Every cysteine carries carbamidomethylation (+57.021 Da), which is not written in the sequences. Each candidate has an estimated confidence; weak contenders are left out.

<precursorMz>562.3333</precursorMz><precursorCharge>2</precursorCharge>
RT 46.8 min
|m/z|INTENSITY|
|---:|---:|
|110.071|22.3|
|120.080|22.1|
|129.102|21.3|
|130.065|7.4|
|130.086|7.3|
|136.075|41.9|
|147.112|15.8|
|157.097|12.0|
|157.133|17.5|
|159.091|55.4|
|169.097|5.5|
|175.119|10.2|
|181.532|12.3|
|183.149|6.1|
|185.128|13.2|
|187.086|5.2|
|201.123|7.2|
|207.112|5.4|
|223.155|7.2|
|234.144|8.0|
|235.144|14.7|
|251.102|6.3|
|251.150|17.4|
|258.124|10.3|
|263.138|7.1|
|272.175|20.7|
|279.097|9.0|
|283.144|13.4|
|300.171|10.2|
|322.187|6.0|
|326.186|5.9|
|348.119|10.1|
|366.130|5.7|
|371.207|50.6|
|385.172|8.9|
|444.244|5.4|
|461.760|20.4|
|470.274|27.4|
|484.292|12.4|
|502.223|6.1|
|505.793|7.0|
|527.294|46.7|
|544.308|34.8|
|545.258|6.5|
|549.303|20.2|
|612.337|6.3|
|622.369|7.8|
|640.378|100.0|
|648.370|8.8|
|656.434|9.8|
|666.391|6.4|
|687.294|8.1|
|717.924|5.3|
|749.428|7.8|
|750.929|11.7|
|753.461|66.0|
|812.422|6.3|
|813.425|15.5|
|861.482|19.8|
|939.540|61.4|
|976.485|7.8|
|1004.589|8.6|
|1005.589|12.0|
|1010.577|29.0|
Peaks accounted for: 640.378 [y6+], 753.461 [b7+], 939.540 [y8+], 159.091 [imm(W)], 371.207 [b3+], 527.294 [y5+], 1010.577 [y9+], 470.274 [y4+], 110.071 [imm(H)], 129.102 [y1-H2O+], 272.175 [int(WI-CO)], 461.760 [y8-NH3++], 157.133 [a2+], 147.112 [y1+], 185.128 [b2+], 484.292 [b4+], 157.097 [int(GV)], 258.124 [int(AW)], 300.171 [int(WI)], 234.144 [y2+], 622.369 [y6-H2O+], 130.086 [y1-NH3+], 505.793 [y9++]
Match: IAWILGVHSK
How sure: secure
Modifications: none
Elemental formula: C54H86N14O12
Error: -2.6 ppm
Matched intensity: 59%
Bond coverage: 9 of 9
Taxon: Homo sapiens
Measured neutral mass: 1122.652 Da
Order not fixed by the main ion series: none

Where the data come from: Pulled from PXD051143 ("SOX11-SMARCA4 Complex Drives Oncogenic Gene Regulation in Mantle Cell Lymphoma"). Sampled organism(s): Homo sapiens. Peptides were produced with trypsin as the protease. Data were collected with HCD fragmentation on Orbitrap Fusion Lumos.